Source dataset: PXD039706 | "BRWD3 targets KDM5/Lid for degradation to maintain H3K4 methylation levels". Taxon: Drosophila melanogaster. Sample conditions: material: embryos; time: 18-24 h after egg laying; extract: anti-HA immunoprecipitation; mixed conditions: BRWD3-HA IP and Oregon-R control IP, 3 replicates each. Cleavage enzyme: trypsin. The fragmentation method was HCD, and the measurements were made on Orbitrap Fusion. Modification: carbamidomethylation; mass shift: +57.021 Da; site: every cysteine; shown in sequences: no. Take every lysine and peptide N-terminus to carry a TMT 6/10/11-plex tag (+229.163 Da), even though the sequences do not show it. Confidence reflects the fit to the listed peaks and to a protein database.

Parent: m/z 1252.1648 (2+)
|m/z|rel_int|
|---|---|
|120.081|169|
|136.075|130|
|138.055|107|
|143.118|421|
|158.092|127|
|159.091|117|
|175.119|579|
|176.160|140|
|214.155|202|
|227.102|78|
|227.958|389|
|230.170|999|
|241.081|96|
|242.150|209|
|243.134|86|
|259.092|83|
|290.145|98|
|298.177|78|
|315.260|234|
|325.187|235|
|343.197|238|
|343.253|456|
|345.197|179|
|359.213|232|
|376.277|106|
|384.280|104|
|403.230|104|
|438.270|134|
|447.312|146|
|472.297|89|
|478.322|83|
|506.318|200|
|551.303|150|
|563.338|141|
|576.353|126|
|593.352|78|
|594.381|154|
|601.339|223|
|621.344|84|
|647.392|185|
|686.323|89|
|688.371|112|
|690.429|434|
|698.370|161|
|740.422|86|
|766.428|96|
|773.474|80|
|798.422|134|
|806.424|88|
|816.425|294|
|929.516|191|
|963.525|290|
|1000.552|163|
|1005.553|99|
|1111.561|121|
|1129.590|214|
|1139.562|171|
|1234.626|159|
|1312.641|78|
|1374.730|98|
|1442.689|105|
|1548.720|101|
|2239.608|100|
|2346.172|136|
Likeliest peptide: ELESQLAEIQEDLEAEKA [near certain]
PTMs: only the fixed ones | Elemental formula: C102[13C]8H181N23[15N]2O40 | Calculated mass: 2502.3107 Da | Error: +1.7 ppm | Explained intensity: 28% | Backbone bonds with an ion: 11 of 17 | Specificity: one end was not made by the enzyme | Stretches of unproven order: I9-E14, K17-A18
Annotated peaks:
230.170: cleaved tag
359.213: b1
447.312: y2
472.297: b2
576.353: y3
601.339: b3
647.392: y4
688.371: b4
798.422: b5-H2O
816.425: b5
929.516: b6
1000.552: b7
1129.590: b8
1374.730: y10